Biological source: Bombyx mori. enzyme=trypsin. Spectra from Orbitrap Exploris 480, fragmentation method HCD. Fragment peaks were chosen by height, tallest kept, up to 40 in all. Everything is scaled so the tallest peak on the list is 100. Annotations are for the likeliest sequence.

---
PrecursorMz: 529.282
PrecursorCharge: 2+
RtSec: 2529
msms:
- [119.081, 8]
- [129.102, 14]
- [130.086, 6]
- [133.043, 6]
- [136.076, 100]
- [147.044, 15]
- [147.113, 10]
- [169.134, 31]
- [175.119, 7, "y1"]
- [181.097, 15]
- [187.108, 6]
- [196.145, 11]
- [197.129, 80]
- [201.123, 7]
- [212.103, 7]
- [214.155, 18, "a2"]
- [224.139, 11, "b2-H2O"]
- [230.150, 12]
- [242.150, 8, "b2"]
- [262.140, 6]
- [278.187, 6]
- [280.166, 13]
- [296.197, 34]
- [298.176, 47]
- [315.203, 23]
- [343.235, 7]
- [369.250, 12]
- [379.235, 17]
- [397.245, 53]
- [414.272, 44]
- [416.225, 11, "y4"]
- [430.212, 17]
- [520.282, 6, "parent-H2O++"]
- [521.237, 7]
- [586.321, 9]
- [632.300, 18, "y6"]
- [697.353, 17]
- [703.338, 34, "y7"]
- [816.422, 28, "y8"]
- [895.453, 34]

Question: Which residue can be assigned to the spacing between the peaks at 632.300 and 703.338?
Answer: The gap comes to 71.038. The residue that fits is alanine (A), residue mass 71.037.

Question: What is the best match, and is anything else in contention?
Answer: QLIASESPGR
Assignment confidence: fairly confident

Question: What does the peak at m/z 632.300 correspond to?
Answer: The peak at m/z 632.300 belongs to y6, i.e. the last 6 residues (SESPGR), charge 1+.